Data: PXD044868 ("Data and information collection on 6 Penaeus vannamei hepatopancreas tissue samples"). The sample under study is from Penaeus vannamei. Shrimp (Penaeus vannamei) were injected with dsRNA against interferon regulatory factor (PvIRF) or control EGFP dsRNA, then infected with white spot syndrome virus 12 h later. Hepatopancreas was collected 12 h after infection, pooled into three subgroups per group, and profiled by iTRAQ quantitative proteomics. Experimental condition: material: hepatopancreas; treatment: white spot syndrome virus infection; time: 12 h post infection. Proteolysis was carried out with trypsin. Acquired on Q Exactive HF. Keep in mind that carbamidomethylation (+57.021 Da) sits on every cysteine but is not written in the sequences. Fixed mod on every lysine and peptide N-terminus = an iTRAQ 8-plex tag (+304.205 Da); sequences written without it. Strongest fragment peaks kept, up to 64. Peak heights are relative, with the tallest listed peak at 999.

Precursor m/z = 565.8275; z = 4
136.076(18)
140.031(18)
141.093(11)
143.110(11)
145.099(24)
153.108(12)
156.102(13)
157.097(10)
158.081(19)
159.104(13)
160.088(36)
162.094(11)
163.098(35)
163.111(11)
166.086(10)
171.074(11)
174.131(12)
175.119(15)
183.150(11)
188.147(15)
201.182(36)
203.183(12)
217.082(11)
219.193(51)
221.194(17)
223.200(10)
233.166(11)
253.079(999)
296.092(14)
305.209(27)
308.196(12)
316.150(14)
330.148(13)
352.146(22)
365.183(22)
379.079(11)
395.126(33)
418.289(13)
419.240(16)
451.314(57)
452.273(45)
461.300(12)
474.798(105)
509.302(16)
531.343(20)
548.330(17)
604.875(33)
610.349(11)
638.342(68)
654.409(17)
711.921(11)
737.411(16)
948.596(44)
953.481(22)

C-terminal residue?
Residue: arginine (R).

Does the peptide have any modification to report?
None.

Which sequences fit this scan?
FGEVTDVFIPKPFR
Match confidence: firm

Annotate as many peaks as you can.
y1 +R (175.119), y3 +PF (419.240), y5 +PK (948.596), y5++ (474.798), y6++ +I (531.343), y7++ +F (604.875), y8++ +V (654.409), y9++ +D (711.921), b1 +F (452.273), b2 +G (509.302), b3 +E (638.342), b4 +V (737.411), b6 +TD (953.481), a3 (610.349), int. VTD (316.150), intact tag (305.209)

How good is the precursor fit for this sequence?
Using the theoretical m/z of 565.8292, one obtains an error of -3.0 ppm.

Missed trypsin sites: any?
There are none.